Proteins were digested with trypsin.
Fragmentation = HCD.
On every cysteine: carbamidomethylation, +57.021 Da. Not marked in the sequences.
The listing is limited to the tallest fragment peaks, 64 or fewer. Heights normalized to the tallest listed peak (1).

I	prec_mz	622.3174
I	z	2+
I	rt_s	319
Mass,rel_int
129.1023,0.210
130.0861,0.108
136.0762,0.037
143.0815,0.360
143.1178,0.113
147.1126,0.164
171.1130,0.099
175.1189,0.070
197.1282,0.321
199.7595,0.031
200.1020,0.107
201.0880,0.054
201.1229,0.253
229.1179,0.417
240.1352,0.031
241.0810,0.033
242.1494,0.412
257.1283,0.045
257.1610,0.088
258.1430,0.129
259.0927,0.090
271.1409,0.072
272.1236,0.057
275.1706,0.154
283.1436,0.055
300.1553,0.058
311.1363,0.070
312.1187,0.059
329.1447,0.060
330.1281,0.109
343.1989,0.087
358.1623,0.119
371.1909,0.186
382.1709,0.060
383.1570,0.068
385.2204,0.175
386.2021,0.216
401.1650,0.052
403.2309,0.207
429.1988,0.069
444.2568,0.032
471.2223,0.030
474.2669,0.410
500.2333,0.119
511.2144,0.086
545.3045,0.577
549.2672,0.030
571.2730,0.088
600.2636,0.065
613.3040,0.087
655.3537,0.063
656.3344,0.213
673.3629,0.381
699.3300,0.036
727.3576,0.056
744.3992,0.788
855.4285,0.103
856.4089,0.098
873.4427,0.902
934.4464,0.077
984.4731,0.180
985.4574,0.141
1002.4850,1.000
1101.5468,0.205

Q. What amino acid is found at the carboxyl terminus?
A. The residue is lysine (K).

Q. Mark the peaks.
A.
- y1-H2O+, 129.1023
- y1-NH3+, 130.0861
- b2+, 143.0815
- int(AV-CO), 143.1178
- y1+, 147.1126
- int(AV), 171.1130
- int(AQ), 200.1020
- int(EA), 201.0880
- int(VE-CO), 201.1229
- int(VE), 229.1179
- int(EE-H2O), 241.0810
- b3+, 242.1494
- y2-H2O+, 257.1610
- y2-NH3+, 258.1430
- int(EE), 259.0927
- int(AQA), 271.1409
- y2+, 275.1706
- int(AVE), 300.1553
- int(EAQ-H2O), 311.1363
- int(EEA-H2O), 312.1187
- int(EAQ), 329.1447
- int(EEA), 330.1281
- a4+, 343.1989
- int(VEE), 358.1623
- b4+, 371.1909
- y3-H2O+, 385.2204
- y3-NH3+, 386.2021
- y3+, 403.2309
- int(AVEE), 429.1988
- y4+, 474.2669
- b5+, 500.2333
- y5+, 545.3045
- b6+, 571.2730
- y6-NH3+, 656.3344
- y6+, 673.3629
- b7+, 699.3300
- y7+, 744.3992
- y8-H2O+, 855.4285
- y8-NH3+, 856.4089
- y8+, 873.4427
- y9-H2O+, 984.4731
- y9-NH3+, 985.4574
- y9+, 1002.4850
- y10+, 1101.5468

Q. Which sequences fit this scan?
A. AAVEEAQAAQQK
Estimated probability: 99%
Runners-up: none found